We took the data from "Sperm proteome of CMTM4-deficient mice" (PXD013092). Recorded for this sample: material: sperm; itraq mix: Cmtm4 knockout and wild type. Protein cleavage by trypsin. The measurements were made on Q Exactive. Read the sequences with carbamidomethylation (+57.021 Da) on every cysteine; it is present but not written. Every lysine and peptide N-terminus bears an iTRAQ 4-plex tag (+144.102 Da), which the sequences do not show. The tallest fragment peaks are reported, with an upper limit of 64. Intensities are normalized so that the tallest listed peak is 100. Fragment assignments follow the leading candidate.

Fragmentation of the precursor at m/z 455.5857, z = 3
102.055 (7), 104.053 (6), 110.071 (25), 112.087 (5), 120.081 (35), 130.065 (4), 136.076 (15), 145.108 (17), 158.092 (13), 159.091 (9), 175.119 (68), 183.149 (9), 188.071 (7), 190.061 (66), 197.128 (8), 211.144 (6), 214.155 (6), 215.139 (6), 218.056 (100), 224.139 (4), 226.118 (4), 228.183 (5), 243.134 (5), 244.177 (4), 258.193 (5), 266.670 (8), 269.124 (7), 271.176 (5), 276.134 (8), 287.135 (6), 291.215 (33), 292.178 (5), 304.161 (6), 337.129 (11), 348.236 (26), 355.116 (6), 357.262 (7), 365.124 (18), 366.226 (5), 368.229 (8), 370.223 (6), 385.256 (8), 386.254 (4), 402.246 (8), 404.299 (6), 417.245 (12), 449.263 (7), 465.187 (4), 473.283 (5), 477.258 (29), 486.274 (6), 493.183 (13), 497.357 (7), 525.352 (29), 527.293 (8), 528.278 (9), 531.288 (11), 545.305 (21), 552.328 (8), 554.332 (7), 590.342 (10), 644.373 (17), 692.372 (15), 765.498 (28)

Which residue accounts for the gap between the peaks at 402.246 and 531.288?
Measured gap 129.042 versus residue mass 129.043: a match to glutamate (E).

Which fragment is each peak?
175.119 -> y1 +R, 402.246 -> y3 +NL, 531.288 -> y4 +E, 644.373 -> y5 +I, 292.178 -> b1 +F, 477.258 -> b3 +GQ, 590.342 -> b4 +I, 158.092 -> y1-NH3, 271.176 -> y2-NH3, 449.263 -> a3, 486.274 -> internal QIMI, 102.055 -> imm(E), 104.053 -> imm(M), 112.087 -> imm(R-NH3), 120.081 -> imm(F), 145.108 -> whole tag

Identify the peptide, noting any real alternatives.
FGQIMIENLR (99%)

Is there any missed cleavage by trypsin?
Zero missed sites.

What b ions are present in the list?
b1, b3 and b4.

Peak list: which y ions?
y1, y3, y4 and y5.

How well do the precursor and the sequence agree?
Using the theoretical m/z of 455.5874, one obtains an error of -3.7 ppm.